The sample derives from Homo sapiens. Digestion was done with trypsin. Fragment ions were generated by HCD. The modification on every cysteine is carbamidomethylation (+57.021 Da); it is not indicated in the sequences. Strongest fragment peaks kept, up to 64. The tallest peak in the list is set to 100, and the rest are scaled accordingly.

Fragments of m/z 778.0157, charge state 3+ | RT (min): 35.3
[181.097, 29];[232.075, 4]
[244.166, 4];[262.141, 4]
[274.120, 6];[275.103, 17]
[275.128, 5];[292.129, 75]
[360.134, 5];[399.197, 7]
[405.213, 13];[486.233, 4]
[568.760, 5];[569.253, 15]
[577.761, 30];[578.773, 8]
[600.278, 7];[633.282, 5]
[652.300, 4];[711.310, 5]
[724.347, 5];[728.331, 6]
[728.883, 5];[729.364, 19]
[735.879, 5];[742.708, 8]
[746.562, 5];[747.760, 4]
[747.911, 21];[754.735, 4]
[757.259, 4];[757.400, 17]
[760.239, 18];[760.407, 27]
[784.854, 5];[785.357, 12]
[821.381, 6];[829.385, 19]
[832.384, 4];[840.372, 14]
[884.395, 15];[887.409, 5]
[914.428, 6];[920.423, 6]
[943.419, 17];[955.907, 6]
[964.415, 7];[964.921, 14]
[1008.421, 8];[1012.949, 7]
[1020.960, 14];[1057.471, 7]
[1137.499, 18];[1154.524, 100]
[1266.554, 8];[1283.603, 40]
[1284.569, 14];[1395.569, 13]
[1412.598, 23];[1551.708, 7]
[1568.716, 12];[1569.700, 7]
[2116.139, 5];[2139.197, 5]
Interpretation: YQLCAQGVEEPNNTQNSHDK
Match confidence: 0.99
Not ruled out: none
Chemical formula: C95H146N30O37S
Precursor mass error: +2.9 ppm
Protein: Serine-rich coiled-coil domain-containing protein 2 (CCSER2, Q9H7U1)
Organism: Homo sapiens
Observed mass: 2331.025 Da
Order taken from the database: Y1-Q2, A5-Q6, G7-V8, D19-K20
What each peak is:
m/z 1154.524: y10
m/z 292.129: b2
m/z 577.761: y10^2
m/z 1412.598: y12
m/z 829.385: y7
m/z 1137.499: y10-NH3
m/z 943.419: y8
m/z 275.103: b2-NH3
m/z 884.395: y16^2
m/z 569.253: y10-NH3^2
m/z 840.372: y15-NH3^2
m/z 964.921: y17^2 M+1
m/z 1020.960: y18^2
m/z 405.213: b3
m/z 1395.569: y12-NH3
m/z 1568.716: y14
m/z 1266.554: y11-NH3
m/z 964.415: y17^2
m/z 600.278: y5
m/z 1057.471: y9
m/z 399.197: y3
m/z 728.331: y6
m/z 920.423: b8
m/z 955.907: y17-NH3^2
m/z 274.120: b2-H2O
m/z 784.854: y14^2
m/z 711.310: y6-NH3
m/z 633.282: y11-H2O^2
m/z 568.760: y10-H2O^2
m/z 360.134: CAQ internal
m/z 486.233: y4
m/z 232.075: CA internal
m/z 262.141: y2